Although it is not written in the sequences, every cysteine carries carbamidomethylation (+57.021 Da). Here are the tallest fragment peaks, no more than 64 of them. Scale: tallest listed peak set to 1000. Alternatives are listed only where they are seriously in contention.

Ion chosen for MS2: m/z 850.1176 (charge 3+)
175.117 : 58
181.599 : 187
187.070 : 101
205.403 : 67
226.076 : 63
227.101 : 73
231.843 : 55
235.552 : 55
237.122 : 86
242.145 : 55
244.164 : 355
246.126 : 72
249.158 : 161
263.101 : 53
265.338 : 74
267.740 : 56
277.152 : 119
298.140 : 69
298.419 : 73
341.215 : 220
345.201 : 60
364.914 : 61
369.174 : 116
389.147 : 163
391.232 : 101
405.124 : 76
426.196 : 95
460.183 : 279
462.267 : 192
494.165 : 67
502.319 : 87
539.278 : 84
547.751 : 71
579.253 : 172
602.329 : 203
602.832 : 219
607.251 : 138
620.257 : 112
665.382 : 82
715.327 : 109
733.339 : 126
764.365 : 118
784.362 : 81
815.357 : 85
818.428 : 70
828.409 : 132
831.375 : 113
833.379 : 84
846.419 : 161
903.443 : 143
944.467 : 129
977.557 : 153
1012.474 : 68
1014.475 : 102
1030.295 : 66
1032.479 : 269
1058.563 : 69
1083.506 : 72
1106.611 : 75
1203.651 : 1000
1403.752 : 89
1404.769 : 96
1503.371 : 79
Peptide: M(ox)TLEELLGEISLPEAQLYELLK - very high, 99%
Modified residues: oxidation on M1
Formula: C115H190N24O38S
Calculated monoisotopic mass: 2547.3394 Da
Precursor error: -3.3 ppm
Explained intensity: 43%
Bond coverage: 11 of 21
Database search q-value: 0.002
Protein's organism: Mus musculus
Order not shown by the fragments: M1-E5, S11-L12, A15-L17, E19-K22
Marked peaks:
175.117 : 58 unassigned
181.599 : 187 unassigned
187.070 : 101 unassigned
205.403 : 67 unassigned
226.076 : 63 unassigned
227.101 : 73 unassigned
231.843 : 55 unassigned
235.552 : 55 unassigned
237.122 : 86 unassigned
242.145 : 55 unassigned
244.164 : 355 unassigned
246.126 : 72 unassigned
249.158 : 161 unassigned
263.101 : 53 unassigned
265.338 : 74 unassigned
267.740 : 56 unassigned
277.152 : 119 unassigned
298.140 : 69 internal PEA
298.419 : 73 unassigned
341.215 : 220 unassigned
345.201 : 60 unassigned
364.914 : 61 unassigned
369.174 : 116 unassigned
389.147 : 163 unassigned
391.232 : 101 unassigned
405.124 : 76 unassigned
426.196 : 95 internal PEAQ
460.183 : 279 unassigned
462.267 : 192 unassigned
494.165 : 67 unassigned
502.319 : 87 y4
539.278 : 84 internal PEAQL
547.751 : 71 unassigned
579.253 : 172 unassigned
602.329 : 203 y10++
602.832 : 219 y10++ isotope
607.251 : 138 unassigned
620.257 : 112 b5
665.382 : 82 y5
715.327 : 109 b6-H2O
733.339 : 126 b6
764.365 : 118 unassigned
784.362 : 81 unassigned
815.357 : 85 unassigned
818.428 : 70 a7
828.409 : 132 b7-H2O
831.375 : 113 unassigned
833.379 : 84 unassigned
846.419 : 161 b7
903.443 : 143 b8
944.467 : 129 unassigned
977.557 : 153 y8
1012.474 : 68 unassigned
1014.475 : 102 b9-H2O
1030.295 : 66 unassigned
1032.479 : 269 b9
1058.563 : 69 unassigned
1083.506 : 72 unassigned
1106.611 : 75 y9
1203.651 : 1000 y10
1403.752 : 89 y12
1404.769 : 96 unassigned
1503.371 : 79 unassigned

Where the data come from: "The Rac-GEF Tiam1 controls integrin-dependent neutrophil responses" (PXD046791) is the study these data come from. The sample originates from Mus musculus. Recorded for this sample: material: neutrophils; treatment: fMLP; bait GST-Rac1-G15A; extract: GST-Rac1-G15A pull-down, high-pH reversed-phase fractions. The enzyme used for digestion was trypsin. Data were collected with HCD fragmentation on Orbitrap Fusion Lumos.